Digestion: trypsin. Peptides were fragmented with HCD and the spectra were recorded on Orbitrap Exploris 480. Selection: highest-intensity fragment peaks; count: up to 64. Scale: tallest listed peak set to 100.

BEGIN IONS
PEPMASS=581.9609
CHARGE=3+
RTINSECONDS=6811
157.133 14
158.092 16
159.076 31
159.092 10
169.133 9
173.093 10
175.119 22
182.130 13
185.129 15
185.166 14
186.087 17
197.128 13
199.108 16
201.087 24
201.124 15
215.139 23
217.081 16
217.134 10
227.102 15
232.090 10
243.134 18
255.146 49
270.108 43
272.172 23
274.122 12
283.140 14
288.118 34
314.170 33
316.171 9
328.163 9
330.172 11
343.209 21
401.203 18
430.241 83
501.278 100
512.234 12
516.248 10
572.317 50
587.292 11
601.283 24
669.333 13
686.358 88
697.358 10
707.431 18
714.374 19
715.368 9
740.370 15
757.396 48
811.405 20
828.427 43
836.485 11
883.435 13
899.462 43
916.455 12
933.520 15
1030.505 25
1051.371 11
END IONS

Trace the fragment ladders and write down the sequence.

The precursor's neutral mass is 1742.861 Da, given m/z 581.9609 and charge 3+.

y-ion ladder, read starting at the C-terminus, from H2O plus a proton (19.018):
y1 175.119: +156.101 = R
y2 272.172: +97.053 = P
y3 343.209: +71.037 = A
y4 430.241: +87.032 = S
y5 501.278: +71.037 = A
y6 572.317: +71.039 = A
y7 686.358: +114.041 = N
y8 757.396: +71.038 = A
y9 828.427: +71.031 = A
y10 899.462: +71.035 = A
y11 1030.505: +131.043 = M
What is left from the last y ion to MH+: 713.36 = residues left unassigned

b ladder, starting at 1.007 for a proton, read from the N-terminus:
b2 159.076: +158.069 = tentatively A + S, or G + T, order unknown
b3 288.118: +129.042 = E
b4 401.203: +113.085 = L/I
b6 601.283: +200.080 = tentatively A + E, order unknown
b7 714.374: +113.091 = L/I
b9 916.455: +202.081 = tentatively A + M, or T + T, order unknown

So far the sequence reads <158.069>EL<200.080>LMAAANAASAPR, with masses in place of the unread parts. Leu and Ile weigh the same, so both are written L.

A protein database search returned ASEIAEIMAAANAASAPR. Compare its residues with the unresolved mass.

158.069 = AS (calculated 158.069)
200.080 = AE (calculated 200.080)
Peptide mass: 1742.862 Da (calculated).

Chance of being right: 0.99
Annotated peaks:
m/z 175.119: y1
m/z 272.172: y2
m/z 343.209: y3
m/z 430.241: y4
m/z 501.278: y5
m/z 572.317: y6
m/z 686.358: y7
m/z 757.396: y8
m/z 828.427: y9
m/z 899.462: y10
m/z 1030.505: y11
m/z 159.076: b2
m/z 288.118: b3
m/z 401.203: b4
m/z 601.283: b6
m/z 714.374: b7
m/z 916.455: b9
m/z 158.092: y1-17
m/z 255.146: y2-17
m/z 669.333: y7-17
m/z 740.370: y8-17
m/z 811.405: y9-17
m/z 270.108: b3-18
m/z 157.133: IA-28 internal
m/z 173.093: AE-28 internal
m/z 185.129: IA internal
m/z 186.087: AN internal
m/z 201.087: AE internal
m/z 215.139: EI-28 internal
m/z 217.081: SE internal
m/z 243.134: EI internal
m/z 274.122: MAA internal
m/z 314.170: EIA internal
m/z 316.171: IMA internal
m/z 328.163: AAAN internal